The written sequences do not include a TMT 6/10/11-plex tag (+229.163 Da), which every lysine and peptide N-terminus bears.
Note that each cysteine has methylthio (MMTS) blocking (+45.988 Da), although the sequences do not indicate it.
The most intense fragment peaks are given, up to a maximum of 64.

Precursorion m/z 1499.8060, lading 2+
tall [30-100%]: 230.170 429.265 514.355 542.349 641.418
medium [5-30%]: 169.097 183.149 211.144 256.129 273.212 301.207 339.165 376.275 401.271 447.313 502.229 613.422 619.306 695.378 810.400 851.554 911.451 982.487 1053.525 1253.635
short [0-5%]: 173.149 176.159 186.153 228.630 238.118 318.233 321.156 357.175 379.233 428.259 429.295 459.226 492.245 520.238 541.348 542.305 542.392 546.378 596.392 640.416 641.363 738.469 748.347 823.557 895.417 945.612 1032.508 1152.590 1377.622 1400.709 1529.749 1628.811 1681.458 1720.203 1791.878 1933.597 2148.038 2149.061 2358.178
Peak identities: 169.097 = internal PA; 183.149 = internal PL-CO; 211.144 = internal PL; 230.170 = cleaved tag; 238.118 = internal PAS-H2O; 256.129 = internal PAS; 273.212 = a1; 301.207 = b1; 357.175 = internal PAST; 376.275 = y1; 379.233 = internal PLPA; 401.271 = a2; 429.265 = b2; 447.313 = y2; 514.355 = a3; 520.238 = internal PASTY; 542.349 = b3; 546.378 = y3; 613.422 = a4; 619.306 = internal PASTYV; 641.418 = b4; 695.378 = y4; 738.469 = b5; 810.400 = y5; 823.557 = a6; 851.554 = b6; 911.451 = y6; 982.487 = y7; 1053.525 = y8; 1152.590 = y9; 1253.635 = y10; 1400.709 = y11; 1529.749 = y12; 1628.811 = y13; 1791.878 = y14; 2148.038 = y18; 2358.178 = y20
Top candidate: AQLVPLPASTYVEFTVAATDCVAK
Posterior probability: 0.99
Modifications: only the fixed ones
Calculated monoisotopic mass: 2997.5961 Da
Explained intensity: 88%
Protein match: Alpha-2-HS-glycoprotein (AHSG, P80191)
Position in protein: 185-208
Neutral mass: 2997.597 Da

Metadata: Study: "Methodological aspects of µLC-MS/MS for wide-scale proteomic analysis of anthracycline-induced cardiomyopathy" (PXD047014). Organism: Oryctolagus cuniculus. Recorded for this sample: strain: New Zealand White; material: left ventricular myocardium; tmt channels: daunorubicin-treated and saline control, 3 animals each. The proteins had been digested by trypsin. Mass spectrometer Q Exactive, fragmentation HCD.